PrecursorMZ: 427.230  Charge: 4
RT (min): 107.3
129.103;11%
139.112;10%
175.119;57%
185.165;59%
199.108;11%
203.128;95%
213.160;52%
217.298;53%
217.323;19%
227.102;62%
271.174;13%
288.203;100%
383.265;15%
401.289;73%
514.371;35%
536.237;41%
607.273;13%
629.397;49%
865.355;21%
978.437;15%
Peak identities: 175.119: y1 +R, 288.203: y2 +I, 401.289: y3 +L, 514.371: y4 +L, 629.397: y5 +D, 536.237: b4, 607.273: b5 +A, 865.355: b7 +EE, 978.437: b8 +I, 271.174: y2-NH3, 185.165: int IV-CO, 213.160: int IV
Sequence: KYEDAEEIVDLLIR
How sure: very strong
Runners-up: none in contention
Chemical formula: C76H124N18O26; Intensity explained: 66%; Cleavages seen: 9 of 13; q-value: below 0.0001; Protein: Cell division protein SepF (sepF, Q8DVD7); Protein positions: 104-117; Organism: Streptococcus mutans; Neutral mass: 1704.891 Da; Stretches of unproven order: K1-D4

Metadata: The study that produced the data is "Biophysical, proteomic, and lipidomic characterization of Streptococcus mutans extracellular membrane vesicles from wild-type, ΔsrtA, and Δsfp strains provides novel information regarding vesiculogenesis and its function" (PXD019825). Sample organism: Streptococcus mutans serotype C. The sample: material: cytoplasmic membrane; medium: Terleckyj defined medium; genotype: srtA deletion. Digestion of the proteins employed trypsin. The mass spectrometer was Q Exactive HF.